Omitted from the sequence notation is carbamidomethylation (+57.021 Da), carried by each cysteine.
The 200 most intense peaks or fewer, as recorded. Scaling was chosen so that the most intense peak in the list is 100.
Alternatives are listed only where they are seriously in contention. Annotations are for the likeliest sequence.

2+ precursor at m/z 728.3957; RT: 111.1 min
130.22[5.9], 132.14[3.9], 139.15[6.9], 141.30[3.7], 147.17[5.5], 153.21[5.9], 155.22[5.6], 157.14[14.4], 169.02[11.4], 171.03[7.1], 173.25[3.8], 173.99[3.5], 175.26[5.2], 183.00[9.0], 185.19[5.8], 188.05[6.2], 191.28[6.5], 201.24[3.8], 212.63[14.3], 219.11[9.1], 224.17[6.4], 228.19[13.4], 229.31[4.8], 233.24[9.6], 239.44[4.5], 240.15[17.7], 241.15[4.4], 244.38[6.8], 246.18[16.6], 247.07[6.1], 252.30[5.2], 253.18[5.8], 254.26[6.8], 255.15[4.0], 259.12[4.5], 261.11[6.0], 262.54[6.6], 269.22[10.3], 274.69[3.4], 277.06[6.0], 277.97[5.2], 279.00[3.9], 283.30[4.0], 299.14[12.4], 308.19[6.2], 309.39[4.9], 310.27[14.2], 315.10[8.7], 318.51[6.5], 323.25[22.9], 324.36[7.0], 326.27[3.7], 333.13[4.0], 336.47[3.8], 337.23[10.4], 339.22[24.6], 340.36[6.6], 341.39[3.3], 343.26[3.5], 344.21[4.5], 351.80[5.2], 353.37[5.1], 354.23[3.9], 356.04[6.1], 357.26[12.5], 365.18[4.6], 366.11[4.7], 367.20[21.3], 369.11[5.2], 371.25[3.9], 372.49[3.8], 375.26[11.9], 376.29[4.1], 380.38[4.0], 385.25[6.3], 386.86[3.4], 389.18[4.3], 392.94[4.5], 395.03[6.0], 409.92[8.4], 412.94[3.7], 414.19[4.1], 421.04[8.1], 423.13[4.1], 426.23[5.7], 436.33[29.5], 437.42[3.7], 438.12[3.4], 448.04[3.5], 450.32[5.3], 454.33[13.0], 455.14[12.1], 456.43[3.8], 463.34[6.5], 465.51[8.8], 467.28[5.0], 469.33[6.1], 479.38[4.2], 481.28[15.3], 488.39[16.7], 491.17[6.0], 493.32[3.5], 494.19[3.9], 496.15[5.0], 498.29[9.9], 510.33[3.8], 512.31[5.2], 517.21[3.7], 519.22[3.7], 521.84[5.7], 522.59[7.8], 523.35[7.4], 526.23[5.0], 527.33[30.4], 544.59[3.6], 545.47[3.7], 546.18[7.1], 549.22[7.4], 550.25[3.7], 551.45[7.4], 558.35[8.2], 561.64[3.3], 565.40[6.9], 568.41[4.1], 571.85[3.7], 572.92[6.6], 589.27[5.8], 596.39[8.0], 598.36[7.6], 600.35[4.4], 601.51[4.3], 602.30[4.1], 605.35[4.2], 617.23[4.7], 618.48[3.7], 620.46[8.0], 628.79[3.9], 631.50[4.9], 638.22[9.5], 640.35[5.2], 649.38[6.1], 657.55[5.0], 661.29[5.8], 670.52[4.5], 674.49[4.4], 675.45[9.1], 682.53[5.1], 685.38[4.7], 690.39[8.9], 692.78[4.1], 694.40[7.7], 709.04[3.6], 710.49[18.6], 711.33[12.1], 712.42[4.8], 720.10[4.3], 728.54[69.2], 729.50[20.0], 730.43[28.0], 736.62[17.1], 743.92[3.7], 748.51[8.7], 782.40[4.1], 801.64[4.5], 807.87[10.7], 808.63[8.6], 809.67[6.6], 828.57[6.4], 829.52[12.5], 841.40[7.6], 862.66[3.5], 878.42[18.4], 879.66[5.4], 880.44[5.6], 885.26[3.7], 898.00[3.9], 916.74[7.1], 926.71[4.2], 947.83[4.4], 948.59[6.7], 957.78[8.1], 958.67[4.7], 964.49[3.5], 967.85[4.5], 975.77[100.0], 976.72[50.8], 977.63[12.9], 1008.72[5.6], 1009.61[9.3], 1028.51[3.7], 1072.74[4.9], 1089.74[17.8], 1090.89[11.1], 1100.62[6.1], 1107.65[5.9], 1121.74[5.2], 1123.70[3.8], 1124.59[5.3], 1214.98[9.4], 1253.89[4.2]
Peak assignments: 147.17 y(1), 183.00 b(2), 228.19 y(2)-H2O, 246.18 y(2), 339.22 a(4), 357.26 y(3)-H2O, 367.20 b(4), 375.26 y(3), 376.29 y(3) isotope, 463.34 b(5)-H2O, 481.28 b(5), 488.39 y(9)++, 649.38 b(7), 736.62 y(6), 878.42 y(8), 975.77 y(9), 976.72 y(9) isotope, 1089.74 y(10), 1090.89 y(10) isotope
Hits: {"[Gln->pyro-Glu]-QAALNPAATLFEVK": 0.99}
Theoretical neutral mass: 1454.7769 Da
Precursor error: -0.1 ppm
Share of listed intensity explained: 23%
Backbone bonds with an ion: 9 of 13
Protein: Chaperone protein DnaK (dnaK, Q9RY23)
Location: 56-69
Species: Deinococcus radiodurans

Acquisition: Protease used: trypsin. The fragmentation method was HCD. The fragment scans are low resolution (about ±0.5 m/z).